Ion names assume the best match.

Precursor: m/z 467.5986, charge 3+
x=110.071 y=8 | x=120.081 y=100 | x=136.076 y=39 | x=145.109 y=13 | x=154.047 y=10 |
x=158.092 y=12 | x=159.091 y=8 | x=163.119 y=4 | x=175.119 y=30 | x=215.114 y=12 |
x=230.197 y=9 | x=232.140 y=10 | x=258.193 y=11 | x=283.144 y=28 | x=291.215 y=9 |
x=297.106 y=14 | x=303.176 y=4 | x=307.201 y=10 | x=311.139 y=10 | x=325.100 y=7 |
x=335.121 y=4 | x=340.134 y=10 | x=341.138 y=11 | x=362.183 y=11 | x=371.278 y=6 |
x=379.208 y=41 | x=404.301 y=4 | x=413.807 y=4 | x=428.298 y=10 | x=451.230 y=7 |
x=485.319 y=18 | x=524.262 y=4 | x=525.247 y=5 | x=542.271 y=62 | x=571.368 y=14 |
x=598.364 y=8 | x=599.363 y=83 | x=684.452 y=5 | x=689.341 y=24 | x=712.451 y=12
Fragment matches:
175.12  y1 +R
232.14  y2 +G
379.21  y3 +F
542.27  y4 +Y
689.34  y5 +F
258.19  b1 +[iTRAQ4plex]-L
371.28  b2 +L
428.30  b3 +G
485.32  b4 +G
599.36  b5 +N
712.45  b6 +L
158.09  y1-NH3
215.11  y2-NH3
362.18  y3-NH3
524.26  y4-H2O
525.25  y4-NH3
230.20  a1
571.37  a5
684.45  a6
283.14  internal-FY-CO
311.14  internal-FY
120.08  imm. F
136.08  imm. Y
145.11  whole tag
Proposed peptides:
1. [iTRAQ4plex]-LLGGNLFYFGR, 0.99
PTMs: an iTRAQ 4-plex tag on the N-terminus
Elemental formula: C65[13C]3H101N16[15N]O15
Calculated monoisotopic mass: 1399.7734 Da
Error: +0.4 ppm
Share of listed intensity explained: 82%
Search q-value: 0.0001
Organism: Mus musculus
Precursor neutral mass: 1399.774 Da
Order taken from the database: none

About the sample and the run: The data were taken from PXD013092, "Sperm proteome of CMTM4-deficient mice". The sample under study is from Mus musculus. Recorded for this sample: material: sperm; itraq mix: Cmtm4 knockout and wild type. The proteins had been digested by trypsin. Instrument | Q Exactive.